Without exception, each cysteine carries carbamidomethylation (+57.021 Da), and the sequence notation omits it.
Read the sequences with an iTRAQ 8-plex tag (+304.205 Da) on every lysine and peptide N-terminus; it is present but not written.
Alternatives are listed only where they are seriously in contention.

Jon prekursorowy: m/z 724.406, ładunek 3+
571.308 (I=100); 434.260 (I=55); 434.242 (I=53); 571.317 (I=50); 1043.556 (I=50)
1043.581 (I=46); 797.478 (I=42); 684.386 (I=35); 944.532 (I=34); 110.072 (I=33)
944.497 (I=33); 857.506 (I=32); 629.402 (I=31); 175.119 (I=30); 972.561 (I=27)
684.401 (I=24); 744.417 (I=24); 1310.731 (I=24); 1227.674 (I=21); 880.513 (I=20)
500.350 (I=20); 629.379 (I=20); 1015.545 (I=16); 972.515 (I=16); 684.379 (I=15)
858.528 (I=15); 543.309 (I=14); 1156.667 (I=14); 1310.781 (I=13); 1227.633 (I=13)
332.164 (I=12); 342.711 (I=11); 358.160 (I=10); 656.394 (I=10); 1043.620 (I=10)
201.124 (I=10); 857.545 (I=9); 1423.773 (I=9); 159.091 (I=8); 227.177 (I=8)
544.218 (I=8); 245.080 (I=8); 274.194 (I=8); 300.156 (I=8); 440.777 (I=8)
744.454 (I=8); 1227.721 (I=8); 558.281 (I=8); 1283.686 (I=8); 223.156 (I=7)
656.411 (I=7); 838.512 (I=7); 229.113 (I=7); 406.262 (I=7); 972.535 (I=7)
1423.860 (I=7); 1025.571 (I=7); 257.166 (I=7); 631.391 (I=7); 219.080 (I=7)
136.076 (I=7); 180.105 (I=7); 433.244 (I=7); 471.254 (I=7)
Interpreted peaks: 175.119 (y1), 500.350 (y4), 629.402 (y5), 744.417 (y6), 857.506 (y7), 972.535 (y8), 1043.581 (y9), 1156.667 (y10), 1227.674 (y11), 434.260 (b1), 571.317 (b2), 684.401 (b3), 797.478 (b4), 944.532 (b5), 1015.545 (b6), 1025.571 (y9-H2O), 1310.731 (y12-CH4SO), 406.262 (a1), 543.309 (a2), 656.411 (a3), 219.080 (int M[+15.9949]A), 227.177 (int LL), 300.156 (int LAD), 332.164 (int LM[+15.9949]A), 358.160 (int LDE), 110.072 (imm(H))
Best candidate: EHLLM[+15.9949]ALADLDELLVR
Match confidence: 99%
Also possible: none in contention
Mods: oxidation on M5
Formula: C89[13C]7H163N24[15N]O29S
Bonds covered: 13 of 15
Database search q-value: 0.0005
Protein: Heparan sulfate proteoglycan 2 (HSPG2, A0ABI8AJX6)
Residues: 1496-1511
Order not fixed by the main ion series: L13-V15

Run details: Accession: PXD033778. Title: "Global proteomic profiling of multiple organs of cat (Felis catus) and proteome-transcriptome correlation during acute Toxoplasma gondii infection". Sample species: Felis catus. The sample: time: 7 days post-infection. Digestion was done with trypsin. The data come from TripleTOF 5600.